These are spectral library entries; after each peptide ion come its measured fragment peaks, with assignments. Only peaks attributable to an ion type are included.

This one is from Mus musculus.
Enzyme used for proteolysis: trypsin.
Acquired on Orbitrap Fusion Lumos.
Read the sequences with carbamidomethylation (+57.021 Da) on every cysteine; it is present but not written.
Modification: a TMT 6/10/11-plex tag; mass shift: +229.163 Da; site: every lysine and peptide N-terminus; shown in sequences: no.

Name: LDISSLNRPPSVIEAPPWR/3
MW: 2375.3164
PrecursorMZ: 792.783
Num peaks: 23
159.092 8 imm(W)
175.119 27 y1
230.171 100 intact tag
315.260 21 a1
343.255 31 b1
430.287 15 a2
441.225 9 y3-NH3
458.282 26 b2
538.279 16 y4-NH3
555.305 18 y4
571.367 7 b3
626.343 22 y5
727.422 6 b5-H2O
745.432 10 b5
754.937 6 b12^2+
755.386 7 y6
755.438 10 b12^2+ isotope
876.002 13 b14^2+
876.503 21 b14^2+ isotope
1151.624 7 y10
1152.628 8 y10 isotope
1248.677 20 y11
1249.678 21 y11 isotope
Probability correct: 0.99

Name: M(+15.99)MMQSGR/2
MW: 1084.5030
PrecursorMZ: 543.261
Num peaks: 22
158.093 12 y1-NH3
175.119 14 y1
215.114 4 y2-NH3
230.171 13 intact tag
232.141 2 y2
302.147 6 y3-NH3
319.173 2 y3
377.207 2 b1
430.209 1 y4-NH3
444.249 12 b2-CH4SO
447.232 2 y4
490.238 2 b2-H2O
508.248 3 b2
511.261 100 parent-CH4SO^2+
561.246 1 y5-NH3
575.289 13 b3-CH4SO
578.272 5 y5
639.287 2 b3
703.348 11 b4-CH4SO
709.313 9 y6
790.379 5 b5-CH4SO
847.402 2 b6-CH4SO
Probability correct: 0.99

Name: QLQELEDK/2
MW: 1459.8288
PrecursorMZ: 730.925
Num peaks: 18
230.171 100 intact tag
330.234 21 a1
358.229 52 b1
376.276 61 y1
443.320 8 a2
471.313 16 b2
491.303 14 y2
599.372 15 b3
620.346 5 y3
728.414 18 b4
733.431 15 y4
841.498 5 b5
862.475 10 y5
970.542 11 b6
973.507 6 y6-NH3
990.532 6 y6
1085.570 13 b7
1103.610 9 y7
Probability correct: 0.90
Competing matches: LQQELEDK [0.05]

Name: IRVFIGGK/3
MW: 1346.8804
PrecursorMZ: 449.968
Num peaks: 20
120.081 62 imm(F)
230.171 74 intact tag
250.182 28 b2^2+
315.261 8 a1
343.256 15 b1
359.254 19 y1-NH3
373.251 9 b4^2+
376.277 16 y1
433.299 18 y2
482.331 62 b2-NH3
490.321 100 y3
499.357 5 b2
581.400 62 b3-NH3
603.405 25 y4
717.500 5 a4
728.469 35 b4-NH3
745.496 5 b4
750.475 12 y5
841.553 5 b5-NH3
849.543 6 y6
Probability correct: 0.99